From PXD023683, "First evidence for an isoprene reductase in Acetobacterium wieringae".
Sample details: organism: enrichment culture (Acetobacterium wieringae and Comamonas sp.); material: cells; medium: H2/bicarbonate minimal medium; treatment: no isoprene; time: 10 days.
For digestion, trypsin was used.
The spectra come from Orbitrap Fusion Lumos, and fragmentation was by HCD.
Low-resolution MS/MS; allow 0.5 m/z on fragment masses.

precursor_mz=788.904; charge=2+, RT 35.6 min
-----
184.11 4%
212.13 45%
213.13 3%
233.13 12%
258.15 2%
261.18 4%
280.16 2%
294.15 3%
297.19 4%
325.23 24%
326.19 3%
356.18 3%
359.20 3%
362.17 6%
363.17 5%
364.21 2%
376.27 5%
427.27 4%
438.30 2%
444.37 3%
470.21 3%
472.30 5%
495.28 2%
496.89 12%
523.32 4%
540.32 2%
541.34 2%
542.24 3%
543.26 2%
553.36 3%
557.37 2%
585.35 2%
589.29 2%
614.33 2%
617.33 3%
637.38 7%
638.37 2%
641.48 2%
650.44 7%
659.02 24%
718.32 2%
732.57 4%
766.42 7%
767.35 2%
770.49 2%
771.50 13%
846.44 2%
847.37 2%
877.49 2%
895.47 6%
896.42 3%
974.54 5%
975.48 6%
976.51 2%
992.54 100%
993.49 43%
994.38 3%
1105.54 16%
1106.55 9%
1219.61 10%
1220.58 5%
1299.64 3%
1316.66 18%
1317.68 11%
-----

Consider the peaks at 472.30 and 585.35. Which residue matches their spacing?
The spacing comes out at 113.05. That corresponds to leucine or isoleucine (L/I), residue mass 113.08.

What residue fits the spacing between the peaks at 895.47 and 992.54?
Taking the difference yields 97.07, in agreement with proline (P), residue mass 97.05.

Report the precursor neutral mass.
Mass (neutral) 1575.793 Da, computed as (m/z − 1.00728) × 2.

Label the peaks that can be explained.
376.27	y3
523.32	y4
637.38	y5
766.42	y6
895.47	y7
992.54	y8
496.89	y8 2+
1105.54	y9
553.36	y9 2+
1219.61	y10
1316.66	y11
659.02	y11 2+
732.57	y12 2+
261.18	b2
472.30	b4
585.35	b5
258.15	y2-NH3
359.20	y3-NH3
877.49	y7-H2O
974.54	y8-H2O
975.48	y8-NH3
1299.64	y11-NH3
233.13	a2
444.37	a4
557.37	a5
638.37	y5 M+1
767.35	y6 M+1
896.42	y7 M+1
976.51	y8-NH3 M+1
993.49	y8 M+1
1106.55	y9 M+1
1220.58	y10 M+1
1317.68	y11 M+1

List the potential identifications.
IFPNLPEENFTQK
Chance of being right: 0.99
Also possible: none close

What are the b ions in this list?
b2, b4 and b5.

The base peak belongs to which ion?
The peak at m/z 992.54 belongs to y8, i.e. the last 8 residues (PEENFTQK), charge 1+.